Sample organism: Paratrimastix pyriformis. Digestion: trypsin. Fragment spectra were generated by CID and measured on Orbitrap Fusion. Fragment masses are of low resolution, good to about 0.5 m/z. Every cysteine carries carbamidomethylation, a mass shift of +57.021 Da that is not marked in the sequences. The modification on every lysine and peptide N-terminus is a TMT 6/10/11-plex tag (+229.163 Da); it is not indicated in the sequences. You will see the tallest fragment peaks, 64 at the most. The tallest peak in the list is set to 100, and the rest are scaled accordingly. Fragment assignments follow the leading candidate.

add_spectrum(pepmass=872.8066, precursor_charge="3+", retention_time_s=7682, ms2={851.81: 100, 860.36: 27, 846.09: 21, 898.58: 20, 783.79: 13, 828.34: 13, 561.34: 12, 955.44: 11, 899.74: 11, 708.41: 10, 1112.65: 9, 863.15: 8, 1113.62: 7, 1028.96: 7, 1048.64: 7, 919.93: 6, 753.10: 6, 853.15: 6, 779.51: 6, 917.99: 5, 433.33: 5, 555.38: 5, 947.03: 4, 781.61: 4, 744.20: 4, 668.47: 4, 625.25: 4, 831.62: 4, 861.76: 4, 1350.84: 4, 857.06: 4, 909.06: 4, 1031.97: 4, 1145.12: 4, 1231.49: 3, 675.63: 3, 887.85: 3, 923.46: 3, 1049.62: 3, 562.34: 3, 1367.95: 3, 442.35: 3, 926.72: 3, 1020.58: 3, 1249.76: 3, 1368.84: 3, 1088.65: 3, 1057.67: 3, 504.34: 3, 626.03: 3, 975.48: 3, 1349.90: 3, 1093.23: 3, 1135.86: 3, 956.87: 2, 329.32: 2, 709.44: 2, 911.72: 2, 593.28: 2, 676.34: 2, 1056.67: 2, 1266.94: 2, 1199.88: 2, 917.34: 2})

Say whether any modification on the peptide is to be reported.
Yes (oxidation on M15).

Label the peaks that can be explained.
* 329.32 = b1
* 433.33 = y2
* 442.35 = b2
* 504.34 = y3
* 555.38 = b3
* 561.34 = y4
* 562.34 = y4 iso1
* 668.47 = b4
* 708.41 = y5
* 709.44 = y5 iso1
* 753.10 = b12^2
* 779.51 = y6
* 781.61 = b13^2
* 831.62 = y14^2
* 846.09 = b14^2
* 851.81 = y15-17^2
* 860.36 = y15^2
* 898.58 = b6
* 899.74 = b6 iso1
* 955.44 = b16^2 or b7
* 1112.65 = y9
* 1113.62 = y9 iso1
* 1367.95 = b11
* 1368.84 = b11 iso1

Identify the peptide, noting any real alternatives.
- VLLIDDGPTLTHGEM[Oxidation]AFGAGK, 99%

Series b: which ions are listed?
b1, b2, b3, b4, b6, b11, b12, b13 and b14.

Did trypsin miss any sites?
None were missed.

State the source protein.
Cobalamin synthesis protein P47K (PAPYR_6463, A0ABQ8UME8), residues 876 to 896.

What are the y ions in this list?
y2, y3, y4, y5, y6, y9, y14 and y15.